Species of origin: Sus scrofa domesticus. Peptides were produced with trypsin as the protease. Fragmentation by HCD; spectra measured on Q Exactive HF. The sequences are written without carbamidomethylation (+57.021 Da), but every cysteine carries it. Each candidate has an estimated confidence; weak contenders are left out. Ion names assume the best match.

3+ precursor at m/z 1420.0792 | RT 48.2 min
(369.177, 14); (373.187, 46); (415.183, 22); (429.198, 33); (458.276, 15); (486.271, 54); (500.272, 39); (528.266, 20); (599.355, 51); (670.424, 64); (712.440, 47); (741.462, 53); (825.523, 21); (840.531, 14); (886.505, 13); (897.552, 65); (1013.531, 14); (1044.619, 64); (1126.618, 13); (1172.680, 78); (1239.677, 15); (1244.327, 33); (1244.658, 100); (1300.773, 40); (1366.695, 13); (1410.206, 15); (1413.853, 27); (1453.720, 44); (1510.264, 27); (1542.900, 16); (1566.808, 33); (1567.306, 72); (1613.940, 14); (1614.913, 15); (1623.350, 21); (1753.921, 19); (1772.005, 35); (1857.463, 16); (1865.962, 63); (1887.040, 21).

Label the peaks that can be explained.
[(670.424, "y6"), (741.462, "y7 +A"), (840.531, "y8 +V"), (897.552, "y9 +G"), (1044.619, "y10 +F"), (1172.680, "y11 +Q"), (1300.773, "y12 +K"), (1413.853, "y13 +L"), (1542.900, "y14 +E"), (1613.940, "y15 +A"), (1772.005, "y17 +SA"), (886.505, "y17^2"), (1887.040, "y18 +D"), (1366.695, "y26^2"), (1410.206, "y27^2 +S"), (1453.720, "y28^2 +S"), (1510.264, "y29^2 +I"), (1566.808, "y30^2 +L"), (1623.350, "y31^2 +I"), (429.198, "b4"), (528.266, "b5 +V"), (1013.531, "b9"), (1126.618, "b10 +I"), (1857.463, "y35-NH3^2"), (500.272, "a5"), (373.187, "int. PQF"), (415.183, "int. EEGV"), (486.271, "int. PQFL"), (599.355, "int. PQFLI"), (712.440, "int. PQFLIL"), (1567.306, "y30^2+i")]

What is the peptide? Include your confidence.
* IEEGVPQFLILISSGKSDDEVDDSAAELKQFGVAPLTIAR - 99%

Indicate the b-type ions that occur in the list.
b4, b5, b9 and b10.

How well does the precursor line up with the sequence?
The calculated m/z equals 1420.0758; accordingly, the error equals +2.4 ppm.

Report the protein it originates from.
Collagen alpha-3(VI) chain (COL6A3, A0A8D0XST9), residues 1331 to 1370 (not unique: other genes encoding it, 86).

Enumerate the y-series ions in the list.
y6, y7, y8, y9, y10, y11, y12, y13, y14, y15, y17, y18, y26, y27, y28, y29, y30 and y31.